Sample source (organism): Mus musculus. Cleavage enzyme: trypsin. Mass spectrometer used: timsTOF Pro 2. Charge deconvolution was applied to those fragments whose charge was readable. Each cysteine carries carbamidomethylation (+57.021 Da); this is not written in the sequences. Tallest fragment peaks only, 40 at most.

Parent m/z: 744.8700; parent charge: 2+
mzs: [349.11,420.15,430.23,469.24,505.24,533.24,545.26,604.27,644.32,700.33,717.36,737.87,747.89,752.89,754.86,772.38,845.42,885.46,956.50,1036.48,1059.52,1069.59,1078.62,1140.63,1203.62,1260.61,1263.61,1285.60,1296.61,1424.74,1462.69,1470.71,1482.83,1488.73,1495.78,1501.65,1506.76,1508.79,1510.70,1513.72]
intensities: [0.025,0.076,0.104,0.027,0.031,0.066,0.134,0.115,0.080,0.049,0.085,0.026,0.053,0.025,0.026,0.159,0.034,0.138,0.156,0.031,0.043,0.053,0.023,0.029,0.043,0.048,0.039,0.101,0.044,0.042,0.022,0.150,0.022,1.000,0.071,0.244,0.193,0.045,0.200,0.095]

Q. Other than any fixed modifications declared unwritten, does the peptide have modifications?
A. Yes, namely oxidation on M1.

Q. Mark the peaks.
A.
349.11: b3
420.15: b4
430.23: y4
469.24: b5-CH4SO
505.24: a5
533.24: b5
545.26: y5
604.27: b6
644.32: y6
700.33: b7-NH3
717.36: b7
772.38: y7
845.42: b8
885.46: y8
956.50: y9
1059.52: b10
1069.59: y10
1140.63: y11
1285.60: b12
1488.73: p

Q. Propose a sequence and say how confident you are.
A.
* M(+15.99)SNALAIQVDPEGK (near certain, 99%)

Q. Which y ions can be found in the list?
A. y4, y5, y6, y7, y8, y9, y10 and y11.

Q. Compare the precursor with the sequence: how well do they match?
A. m/z calculated: 744.8718. Resulting error: -2.4 ppm.

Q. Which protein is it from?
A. SNW domain-containing protein 1 (Snw1, Q9CSN1), residues 82 to 95.

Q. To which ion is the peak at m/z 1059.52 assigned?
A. The ion at m/z 1059.52 is b10, corresponding to the first 10 residues (MSNALAIQVD), charge 1+.